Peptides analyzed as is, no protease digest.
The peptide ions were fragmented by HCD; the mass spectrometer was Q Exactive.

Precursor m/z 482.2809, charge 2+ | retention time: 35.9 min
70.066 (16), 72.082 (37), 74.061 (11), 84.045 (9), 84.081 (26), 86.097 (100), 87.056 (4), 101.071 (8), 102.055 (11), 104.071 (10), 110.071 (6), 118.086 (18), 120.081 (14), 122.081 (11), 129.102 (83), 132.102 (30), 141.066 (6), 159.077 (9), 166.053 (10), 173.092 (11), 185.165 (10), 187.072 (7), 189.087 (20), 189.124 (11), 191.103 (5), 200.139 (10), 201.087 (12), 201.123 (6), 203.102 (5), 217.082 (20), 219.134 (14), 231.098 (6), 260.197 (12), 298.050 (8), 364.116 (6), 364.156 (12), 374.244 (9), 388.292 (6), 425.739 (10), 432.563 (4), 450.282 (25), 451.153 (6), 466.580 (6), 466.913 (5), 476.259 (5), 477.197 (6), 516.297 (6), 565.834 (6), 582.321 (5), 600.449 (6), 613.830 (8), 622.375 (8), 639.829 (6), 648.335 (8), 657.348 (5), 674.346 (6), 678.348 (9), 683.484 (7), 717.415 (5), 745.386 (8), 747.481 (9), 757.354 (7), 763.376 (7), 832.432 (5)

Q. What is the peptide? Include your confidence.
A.
1. SEM[+15.9949]LVKKL, 99%

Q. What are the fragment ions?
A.
Imm-V	72.082
Imm-E-18	84.045
Imm-K-17	84.081
Imm-L/I	86.097
Imm-E	102.055
y1	132.102
a2	189.087
b2	217.082
y2	260.197
b3	364.116
y6^2+	374.244
y3	388.292
precursor-64^2+	450.282
b4	477.197
y5	600.449
y6-64	683.484
y6	747.481

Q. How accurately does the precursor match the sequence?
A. The expected m/z is 482.2808, making the error +0.2 ppm.